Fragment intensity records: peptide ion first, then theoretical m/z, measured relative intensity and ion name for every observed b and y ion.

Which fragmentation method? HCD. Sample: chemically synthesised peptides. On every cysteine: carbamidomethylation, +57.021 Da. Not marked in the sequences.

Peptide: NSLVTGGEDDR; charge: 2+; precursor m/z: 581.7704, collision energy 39
175.119=44 = y(1)
202.082=40 = b(2)
290.146=64 = y(2)
315.166=56 = b(3)
405.173=10 = y(3)
414.235=2 = b(4)
534.215=2 = y(4)
591.237=10 = y(5)
648.258=38 = y(6)
749.306=100 = y(7)
848.374=56 = y(8)
961.458=13 = y(9)
1048.491=2 = y(10)

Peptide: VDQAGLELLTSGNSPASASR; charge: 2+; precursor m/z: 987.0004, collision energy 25
175.119=5 = y(1)
262.151=9 = y(2)
333.188=4 = y(3)
343.161=12 = b(3)
414.198=9 = b(4)
420.220=7 = y(4)
471.220=6 = b(5)
584.304=12 = b(6)
588.310=26 = y(6)
675.342=12 = y(7)
713.346=17 = b(7)
789.385=7 = y(8)
826.430=26 = b(8)
846.406=40 = y(9)
879.953=6 = y(18)^2+
933.438=49 = y(10)
939.515=22 = b(9)
1034.486=100 = y(11)
1040.562=7 = b(10)
1147.570=56 = y(12)
1260.654=43 = y(13)
1298.659=3 = b(13)
1385.691=9 = b(14)
1389.697=43 = y(14)
1502.781=10 = y(15)
1559.802=21 = y(16)
1630.839=6 = y(17)
1711.850=2 = b(18)

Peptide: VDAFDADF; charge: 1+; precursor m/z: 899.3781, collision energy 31
166.086=6 = y(1)
215.103=54 = b(2)
281.113=18 = y(2)
286.140=100 = b(3)
433.208=5 = b(4)
548.235=14 = b(5)
619.272=3 = b(6)
734.299=4 = b(7)

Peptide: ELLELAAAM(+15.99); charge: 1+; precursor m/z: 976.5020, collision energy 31
166.053=44 = y(1)
237.090=57 = y(2)
243.134=100 = b(2)
308.127=31 = y(3)
356.218=85 = b(3)
379.165=35 = y(4)
485.261=59 = b(4)
492.249=15 = y(5)
598.345=16 = b(5)
669.382=27 = b(6)
740.419=22 = b(7)
811.456=9 = b(8)

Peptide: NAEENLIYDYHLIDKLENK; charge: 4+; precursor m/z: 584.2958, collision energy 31
147.113=9 = y(1)
186.087=15 = b(2)
252.145=1 = y(4)^2+
261.156=17 = y(2)
315.130=7 = b(3)
316.192=1 = y(5)^2+
390.198=4 = y(3)
424.903=1 = y(10)^3+
430.248=1 = y(7)^2+
444.173=5 = b(4)
486.790=2 = y(8)^2+
503.282=6 = y(4)
555.319=10 = y(9)^2+
558.215=13 = b(5)
631.377=8 = y(5)
636.851=24 = y(10)^2+
671.299=21 = b(6)
694.364=23 = y(11)^2+
746.404=13 = y(6)
775.896=100 = y(12)^2+
832.438=32 = y(13)^2+
859.488=15 = y(7)
888.980=5 = y(14)^2+
946.002=5 = y(15)^2+
972.572=12 = y(8)
1109.631=4 = y(9)
1550.785=2 = y(12)

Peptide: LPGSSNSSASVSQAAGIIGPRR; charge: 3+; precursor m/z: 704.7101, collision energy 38
175.119=19 = y(1)
211.144=8 = b(2)
268.166=3 = b(3)
355.198=3 = b(4)
455.783=4 = y(9)^2+
485.294=3 = y(4)
519.812=3 = y(10)^2+
563.328=10 = y(11)^2+
598.378=3 = y(5)
612.862=7 = y(12)^2+
656.378=18 = y(13)^2+
691.897=16 = y(14)^2+
735.413=31 = y(15)^2+
768.484=4 = y(7)
778.929=30 = y(16)^2+
835.950=21 = y(17)^2+
839.521=4 = y(8)
879.466=30 = y(18)^2+
910.558=4 = y(9)
922.982=30 = y(19)^2+
951.493=100 = y(20)^2+
1000.019=19 = y(21)^2+
1038.617=3 = y(10)
1125.649=4 = y(11)
1311.749=3 = y(13)

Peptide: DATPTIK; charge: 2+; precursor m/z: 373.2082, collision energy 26
147.113=24 = y(1)
187.071=58 = b(2)
229.652=16 = y(4)^2+
260.197=20 = y(2)
280.176=9 = y(5)^2+
288.119=11 = b(3)
361.245=14 = y(3)
458.297=100 = y(4)
559.345=69 = y(5)
630.382=4 = y(6)

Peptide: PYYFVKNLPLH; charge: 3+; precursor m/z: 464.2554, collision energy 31
156.077=100 = y(1)
261.123=30 = b(2)
269.161=10 = y(2)
361.221=5 = y(6)^2+
366.214=49 = y(3)
410.756=2 = y(7)^2+
424.187=24 = b(3)
456.734=2 = b(7)^2+
479.298=11 = y(4)
484.290=10 = y(8)^2+
513.276=1 = b(8)^2+
561.803=2 = b(9)^2+
565.821=13 = y(9)^2+
571.255=16 = b(4)
593.341=15 = y(5)
618.345=2 = b(10)^2+
647.353=8 = y(10)^2+
670.324=5 = b(5)
721.436=14 = y(6)
798.419=3 = b(6)
820.504=8 = y(7)
912.461=2 = b(7)
967.572=5 = y(8)
1025.546=2 = b(8)

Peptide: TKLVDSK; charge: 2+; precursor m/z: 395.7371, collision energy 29
147.113=62 = y(1)
230.150=27 = b(2)
234.145=100 = y(2)
343.234=14 = b(3)
345.213=4 = y(6)^2+
349.172=31 = y(3)
442.302=3 = b(4)
448.240=18 = y(4)
557.329=11 = b(5)
561.324=99 = y(5)
644.361=11 = b(6)
689.419=8 = y(6)

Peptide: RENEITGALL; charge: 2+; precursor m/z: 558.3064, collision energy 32
132.102=9 = y(1)
245.186=21 = y(2)
321.664=2 = b(5)^2+
372.188=3 = b(6)^2+
400.698=3 = b(7)^2+
436.217=3 = b(8)^2+
529.237=12 = b(4)
642.321=9 = b(5)
743.368=5 = b(6)
800.390=42 = b(7)
871.427=100 = b(8)
984.511=21 = b(9)

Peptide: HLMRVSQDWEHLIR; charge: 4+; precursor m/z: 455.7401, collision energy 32
175.119=54 = y(1)
251.150=41 = b(2)
269.650=7 = b(4)^2+
269.677=59 = y(4)^2+
288.203=43 = y(2)
362.700=7 = b(6)^2+
401.287=95 = y(3)
426.729=11 = b(7)^2+
427.238=11 = y(6)^2+
428.223=5 = y(10)^3+
473.891=11 = b(11)^3+
484.243=100 = b(8)^2+
484.751=54 = y(7)^2+
523.937=27 = y(12)^3+
538.346=79 = y(4)
561.631=41 = y(13)^3+
577.282=27 = b(9)^2+
592.296=7 = y(9)^2+
641.803=34 = b(10)^2+
667.389=34 = y(5)
710.333=5 = b(11)^2+
853.468=9 = y(6)
967.478=21 = b(8)
968.495=12 = y(7)